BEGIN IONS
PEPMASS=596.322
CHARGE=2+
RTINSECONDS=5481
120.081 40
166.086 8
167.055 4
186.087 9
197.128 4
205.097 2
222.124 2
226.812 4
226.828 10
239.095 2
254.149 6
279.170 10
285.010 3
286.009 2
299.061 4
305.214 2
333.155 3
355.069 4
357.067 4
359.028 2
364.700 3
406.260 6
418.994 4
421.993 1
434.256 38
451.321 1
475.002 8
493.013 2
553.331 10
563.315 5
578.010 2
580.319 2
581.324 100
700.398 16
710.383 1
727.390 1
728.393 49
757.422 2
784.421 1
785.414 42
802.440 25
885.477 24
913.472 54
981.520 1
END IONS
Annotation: 166.086 = y1+ +F; 279.170 = y2+ +I; 434.256 = b1+ +[TMTpro]-E; 581.324 = b2+ +F; 728.393 = b3+ +F; 785.414 = b4+ +G; 913.472 = b5+ +Q; 563.315 = b2-H2O+; 710.383 = b3-H2O+; 406.260 = a1+; 553.331 = a2+; 700.398 = a3+; 757.422 = a4+; 885.477 = a5+; 186.087 = int GQ; 205.097 = int FG; 333.155 = int FGQ; 120.081 = immonium F; 305.214 = whole tag
Call: [TMTpro]-EFFGQIF
Posterior probability: 99%
Next best: -
Backbone bonds with an ion: 6 of 6 | Species: Bdellovibrio bacteriovorus | Order not shown by the fragments: none

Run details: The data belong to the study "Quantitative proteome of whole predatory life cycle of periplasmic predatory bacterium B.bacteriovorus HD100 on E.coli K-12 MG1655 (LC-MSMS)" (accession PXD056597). Derived from Bdellovibrio bacteriovorus HD100. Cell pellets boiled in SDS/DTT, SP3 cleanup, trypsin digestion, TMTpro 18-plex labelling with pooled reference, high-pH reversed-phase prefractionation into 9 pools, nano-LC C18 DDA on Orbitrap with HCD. The sample: strain: HD100 and K-12 MG1655; material: cell pellet; genotype: wild type; medium: Ca/HEPES buffer. The protease used was trypsin. The experiment used Orbitrap Fusion Lumos as its mass spectrometer.